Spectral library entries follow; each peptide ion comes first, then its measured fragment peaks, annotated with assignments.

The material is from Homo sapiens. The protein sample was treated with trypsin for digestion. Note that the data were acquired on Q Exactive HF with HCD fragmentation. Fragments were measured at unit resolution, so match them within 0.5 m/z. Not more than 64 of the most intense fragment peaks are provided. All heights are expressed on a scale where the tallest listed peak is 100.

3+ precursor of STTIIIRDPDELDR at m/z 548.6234
BEGIN PEAKS
129.11 = 17
130.04 = 12
136.03 = 17
143.20 = 14
147.13 = 18
161.16 = 13 a2
171.12 = 13 b2-H2O
175.18 = 32 y1
187.19 = 26
189.14 = 13 b2
199.26 = 12
201.17 = 10
215.14 = 9
229.12 = 9
231.09 = 10
249.18 = 11
254.11 = 14
258.04 = 11
269.10 = 14
270.13 = 16
272.13 = 33 b3-H2O or y2-H2O
273.09 = 11
288.29 = 23
289.27 = 9
294.02 = 10
301.15 = 10
302.05 = 9
345.16 = 13
385.20 = 18 b4-H2O or y3-H2O
389.26 = 12
401.59 = 8
403.34 = 11 y3 or b4
414.84 = 8
418.19 = 12
419.19 = 8
433.17 = 14
460.98 = 9
466.43 = 9
484.21 = 9
490.27 = 9
491.76 = 8
496.41 = 9
498.22 = 8 b5-H2O
507.49 = 10
508.40 = 17 y8^2+
513.32 = 8
515.49 = 10
516.30 = 10
517.45 = 9
520.24 = 10
530.33 = 12
532.20 = 16 y4
539.42 = 10
564.92 = 35 y9^2+
621.38 = 100 y10^2+ or b11^2+
622.02 = 22
678.11 = 65 y11^2+ or b12^2+
712.40 = 16
728.43 = 57 y12^2+
729.14 = 20
744.35 = 44 y6
745.42 = 11 y6 M+1
819.47 = 10
866.35 = 9
END PEAKS
P(correct): 99%